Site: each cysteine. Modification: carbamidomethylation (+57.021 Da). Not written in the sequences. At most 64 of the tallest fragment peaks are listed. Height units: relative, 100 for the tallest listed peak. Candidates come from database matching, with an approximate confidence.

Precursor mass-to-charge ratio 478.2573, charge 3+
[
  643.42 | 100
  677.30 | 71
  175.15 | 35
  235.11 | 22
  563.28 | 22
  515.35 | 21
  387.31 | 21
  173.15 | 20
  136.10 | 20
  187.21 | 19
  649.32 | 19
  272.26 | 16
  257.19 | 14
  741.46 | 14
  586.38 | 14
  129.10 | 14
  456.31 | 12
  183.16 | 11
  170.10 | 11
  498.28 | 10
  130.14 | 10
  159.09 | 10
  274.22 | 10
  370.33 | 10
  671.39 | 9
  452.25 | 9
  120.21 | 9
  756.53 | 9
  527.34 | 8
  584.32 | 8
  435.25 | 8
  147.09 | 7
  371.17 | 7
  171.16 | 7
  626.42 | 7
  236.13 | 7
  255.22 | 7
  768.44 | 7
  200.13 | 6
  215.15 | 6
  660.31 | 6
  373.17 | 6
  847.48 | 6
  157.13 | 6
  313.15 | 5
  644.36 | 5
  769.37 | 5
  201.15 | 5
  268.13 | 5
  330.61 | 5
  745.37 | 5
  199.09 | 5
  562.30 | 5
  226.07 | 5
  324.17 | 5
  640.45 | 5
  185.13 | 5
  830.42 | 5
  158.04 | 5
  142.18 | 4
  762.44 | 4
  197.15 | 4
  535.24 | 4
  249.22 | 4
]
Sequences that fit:
1) DRYQNIGAQLVR 99%
Monoisotopic mass: 1431.7583 Da; Matched intensity: 56%; Backbone bonds with an ion: 10 of 11; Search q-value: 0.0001; Species: Prymnesium parvum; Residues the ladder does not order: D1-R2
Identified fragments: 175.15 (y1) | 274.22 (y2) | 387.31 (y3) | 515.35 (y4) | 586.38 (y5) | 643.42 (y6) | 756.53 (y7) | 272.26 (b2) | 435.25 (b3) | 563.28 (b4) | 677.30 (b5) | 847.48 (b7) | 157.13 (y1-H2O) | 257.19 (y2-NH3) | 498.28 (y4-NH3) | 626.42 (y6-NH3) | 255.22 (b2-NH3) | 660.31 (b5-NH3) | 830.42 (b7-NH3) | 649.32 (a5) | 136.10 (imm(Y)) | 644.36 (y6 M+1)

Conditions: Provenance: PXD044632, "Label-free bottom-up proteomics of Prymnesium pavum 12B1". The sample originates from Prymnesium parvum. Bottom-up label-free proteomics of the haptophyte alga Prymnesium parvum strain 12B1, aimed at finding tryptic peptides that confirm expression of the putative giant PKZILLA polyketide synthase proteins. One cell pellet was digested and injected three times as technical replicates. The sample: strain: 12B1; material: lyophilized cell pellet; extract: tryptic peptides (urea/SDS lysate). The enzyme used for digestion was trypsin. Recorded with HCD fragmentation (instrument: Orbitrap Fusion). Fragment masses are of low resolution, good to about 0.5 m/z.